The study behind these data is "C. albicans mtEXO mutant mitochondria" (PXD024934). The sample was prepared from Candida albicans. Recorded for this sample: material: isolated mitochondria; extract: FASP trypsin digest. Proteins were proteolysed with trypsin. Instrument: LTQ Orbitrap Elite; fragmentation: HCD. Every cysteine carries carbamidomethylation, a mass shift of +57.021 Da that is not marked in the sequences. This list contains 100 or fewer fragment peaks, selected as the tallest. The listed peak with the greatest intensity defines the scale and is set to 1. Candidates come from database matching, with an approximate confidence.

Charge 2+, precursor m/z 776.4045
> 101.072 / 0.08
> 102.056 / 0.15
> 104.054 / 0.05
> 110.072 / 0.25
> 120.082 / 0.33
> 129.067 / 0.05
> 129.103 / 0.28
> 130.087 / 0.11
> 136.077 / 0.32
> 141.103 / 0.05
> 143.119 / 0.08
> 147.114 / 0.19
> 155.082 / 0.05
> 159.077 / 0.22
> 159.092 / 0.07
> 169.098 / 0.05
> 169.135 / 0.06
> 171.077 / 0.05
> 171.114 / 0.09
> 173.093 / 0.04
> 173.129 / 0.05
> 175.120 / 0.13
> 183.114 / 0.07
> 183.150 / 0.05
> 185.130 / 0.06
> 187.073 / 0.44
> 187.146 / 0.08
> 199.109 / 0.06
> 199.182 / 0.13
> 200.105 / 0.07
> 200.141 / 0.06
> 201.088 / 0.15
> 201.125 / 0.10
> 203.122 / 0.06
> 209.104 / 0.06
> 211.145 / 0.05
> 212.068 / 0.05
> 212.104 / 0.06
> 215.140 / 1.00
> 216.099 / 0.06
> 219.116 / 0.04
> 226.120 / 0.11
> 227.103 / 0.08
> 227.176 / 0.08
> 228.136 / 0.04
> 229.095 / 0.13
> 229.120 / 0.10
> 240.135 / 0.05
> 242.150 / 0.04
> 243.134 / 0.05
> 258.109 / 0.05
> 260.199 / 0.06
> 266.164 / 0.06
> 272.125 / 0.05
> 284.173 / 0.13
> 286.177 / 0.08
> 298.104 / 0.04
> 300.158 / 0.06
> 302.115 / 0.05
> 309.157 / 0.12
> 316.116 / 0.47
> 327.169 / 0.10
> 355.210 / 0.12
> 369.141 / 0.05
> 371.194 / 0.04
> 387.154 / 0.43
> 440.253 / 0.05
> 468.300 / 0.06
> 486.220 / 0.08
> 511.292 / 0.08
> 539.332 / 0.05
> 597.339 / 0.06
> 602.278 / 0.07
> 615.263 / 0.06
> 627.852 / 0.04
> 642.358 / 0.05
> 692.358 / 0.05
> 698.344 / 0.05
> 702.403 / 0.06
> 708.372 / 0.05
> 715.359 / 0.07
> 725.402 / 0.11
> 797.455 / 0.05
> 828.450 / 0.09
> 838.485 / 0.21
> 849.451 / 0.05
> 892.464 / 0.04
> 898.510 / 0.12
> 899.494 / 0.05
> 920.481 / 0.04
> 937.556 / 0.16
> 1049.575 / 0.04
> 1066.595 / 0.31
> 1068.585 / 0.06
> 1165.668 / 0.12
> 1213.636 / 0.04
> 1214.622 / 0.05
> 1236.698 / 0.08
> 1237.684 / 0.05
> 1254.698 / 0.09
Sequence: DAEAVEVLQEIAHK
Confidence in the match: 90%
PTMs: none
Precursor error: +0.3 ppm
Organism: Candida albicans
Measured neutral mass: 1550.794 Da
Residues the ladder does not order: D1-A2
Annotation: 147.114 (y1); 284.173 (y2); 355.210 (y3); 468.300 (y4); 597.339 (y5); 725.402 (y6); 838.485 (y7); 937.556 (y8); 1066.595 (y9); 1165.668 (y10); 1236.698 (y11); 187.073 (b2); 316.116 (b3); 387.154 (b4); 486.220 (b5); 615.263 (b6); 129.103 (y1-H2O); 130.087 (y1-NH3); 266.164 (y2-H2O); 708.372 (y6-NH3); 1049.575 (y9-NH3); 298.104 (b3-H2O); 369.141 (b4-H2O); 159.077 (a2); 272.125 (int. AEA); 300.158 (int. EAV); 371.194 (int. LQE); 101.072 (Q immonium); 102.056 (E immonium); 110.072 (H immonium)